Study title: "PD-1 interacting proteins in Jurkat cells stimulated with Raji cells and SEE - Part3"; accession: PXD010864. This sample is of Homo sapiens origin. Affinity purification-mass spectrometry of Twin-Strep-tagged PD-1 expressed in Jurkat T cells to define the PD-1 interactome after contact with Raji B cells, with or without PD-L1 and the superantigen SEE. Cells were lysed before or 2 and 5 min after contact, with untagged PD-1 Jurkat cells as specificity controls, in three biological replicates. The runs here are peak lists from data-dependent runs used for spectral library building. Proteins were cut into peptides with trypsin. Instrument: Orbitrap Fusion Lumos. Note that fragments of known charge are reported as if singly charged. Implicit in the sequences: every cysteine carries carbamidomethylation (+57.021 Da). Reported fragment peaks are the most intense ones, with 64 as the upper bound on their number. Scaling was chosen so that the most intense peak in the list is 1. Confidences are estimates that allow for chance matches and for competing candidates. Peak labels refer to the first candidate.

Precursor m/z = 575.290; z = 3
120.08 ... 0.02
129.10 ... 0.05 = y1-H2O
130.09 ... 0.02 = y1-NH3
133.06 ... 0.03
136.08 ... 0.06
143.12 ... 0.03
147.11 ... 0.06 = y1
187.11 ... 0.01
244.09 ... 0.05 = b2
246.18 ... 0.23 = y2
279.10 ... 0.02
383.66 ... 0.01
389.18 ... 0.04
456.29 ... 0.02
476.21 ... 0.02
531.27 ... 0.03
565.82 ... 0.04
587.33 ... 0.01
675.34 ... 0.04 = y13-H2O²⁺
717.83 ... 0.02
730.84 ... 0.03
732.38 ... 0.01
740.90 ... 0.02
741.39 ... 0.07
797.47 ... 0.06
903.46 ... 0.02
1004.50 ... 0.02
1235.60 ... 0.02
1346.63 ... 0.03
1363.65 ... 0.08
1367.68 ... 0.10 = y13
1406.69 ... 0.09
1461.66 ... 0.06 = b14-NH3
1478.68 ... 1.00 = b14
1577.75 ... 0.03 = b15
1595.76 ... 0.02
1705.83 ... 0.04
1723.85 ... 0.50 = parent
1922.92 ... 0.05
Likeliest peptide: DQLSLGNAALQITDVK with a calcium ion in place of two protons (+37.947 Da); the site is not settled
How sure: 40%
Neutral mass: 1722.848 Da